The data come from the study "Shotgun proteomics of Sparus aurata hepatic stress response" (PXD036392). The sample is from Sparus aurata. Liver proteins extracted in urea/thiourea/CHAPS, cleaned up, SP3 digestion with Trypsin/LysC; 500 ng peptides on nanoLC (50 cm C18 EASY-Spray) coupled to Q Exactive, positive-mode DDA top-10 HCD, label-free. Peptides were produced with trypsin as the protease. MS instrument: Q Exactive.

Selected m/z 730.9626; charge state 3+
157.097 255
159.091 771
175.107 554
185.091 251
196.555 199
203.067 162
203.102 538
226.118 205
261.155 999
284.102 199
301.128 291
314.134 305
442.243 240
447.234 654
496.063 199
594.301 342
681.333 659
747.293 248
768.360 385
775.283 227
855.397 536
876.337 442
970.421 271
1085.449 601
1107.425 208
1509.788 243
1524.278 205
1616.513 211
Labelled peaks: {"261.16": "y2 +NK", "447.23": "y3 +W", "594.30": "y4 +F", "681.33": "y5 +S", "768.36": "y6 +S", "855.40": "y7 +S", "970.42": "y8 +D", "1085.45": "y9 +D", "203.10": "b2 +TT", "747.29": "b6", "876.34": "b7 +E", "185.09": "b2-18", "314.13": "b3-18", "175.11": "a2", "203.07": "internal DS", "301.13": "internal YH", "159.09": "W immonium"}
Best candidate: TTEYHDETEDDSSSFWNK (prob. 0.99)
PTMs: none | Elemental formula: C93H127N23O39 | Mass error: -0.1 ppm | Share of listed intensity explained: 77% | Bond coverage: 11 of 17 | Measured neutral mass: 2189.866 Da